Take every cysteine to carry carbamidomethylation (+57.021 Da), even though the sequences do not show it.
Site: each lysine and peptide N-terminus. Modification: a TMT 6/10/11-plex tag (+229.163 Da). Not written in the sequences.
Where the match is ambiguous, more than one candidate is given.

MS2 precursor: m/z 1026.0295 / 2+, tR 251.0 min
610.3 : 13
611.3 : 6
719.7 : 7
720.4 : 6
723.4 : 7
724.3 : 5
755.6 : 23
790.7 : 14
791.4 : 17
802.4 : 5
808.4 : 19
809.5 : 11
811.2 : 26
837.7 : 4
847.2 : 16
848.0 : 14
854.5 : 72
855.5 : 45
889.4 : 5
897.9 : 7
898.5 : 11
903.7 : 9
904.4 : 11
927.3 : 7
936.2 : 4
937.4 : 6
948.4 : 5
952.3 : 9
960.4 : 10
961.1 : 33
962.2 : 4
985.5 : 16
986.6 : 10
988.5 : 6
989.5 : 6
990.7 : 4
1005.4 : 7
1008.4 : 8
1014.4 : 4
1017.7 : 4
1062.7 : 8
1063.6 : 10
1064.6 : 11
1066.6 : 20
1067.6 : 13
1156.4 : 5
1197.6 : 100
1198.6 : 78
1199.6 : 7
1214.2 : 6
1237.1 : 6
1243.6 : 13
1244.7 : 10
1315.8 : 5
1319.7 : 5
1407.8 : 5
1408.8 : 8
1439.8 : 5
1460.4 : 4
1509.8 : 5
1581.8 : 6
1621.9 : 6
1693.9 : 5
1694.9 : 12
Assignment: YNTSIEEMPLNVADLI, fairly confident
Modified residues: only the fixed ones
Chemical formula: C88[13C]4H148N19[15N]O30S
Bond coverage: 5 of 15
Precursor neutral mass: 2050.044 Da
Residues the ladder does not order: Y1-I5, P9-L10, N11-I16
Ions assigned: 854.5 -> y8 | 985.5 -> y9 | 1243.6 -> y11 | 808.4 -> b5 | 937.4 -> b6 | 1066.6 -> b7 | 1197.6 -> b8 | 1407.8 -> b10 | 791.4 -> b5-17 | 809.5 -> b5 isotope | 855.5 -> y8 isotope | 986.6 -> y9 isotope | 1067.6 -> b7 isotope | 1198.6 -> b8 isotope | 1244.7 -> y11 isotope

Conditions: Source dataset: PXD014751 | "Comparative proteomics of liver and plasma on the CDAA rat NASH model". The origin of the sample is Rattus norvegicus. Sample conditions: strain: Han Wistar (RjHan:WI); time: 12 weeks on diet; diet: CDAA and CSAA animals mixed in one TMT plex. The digest was prepared with trypsin. The instrument in this experiment was Orbitrap Fusion Lumos; ions were fragmented by CID. Low-resolution MS/MS; allow 0.5 m/z on fragment masses.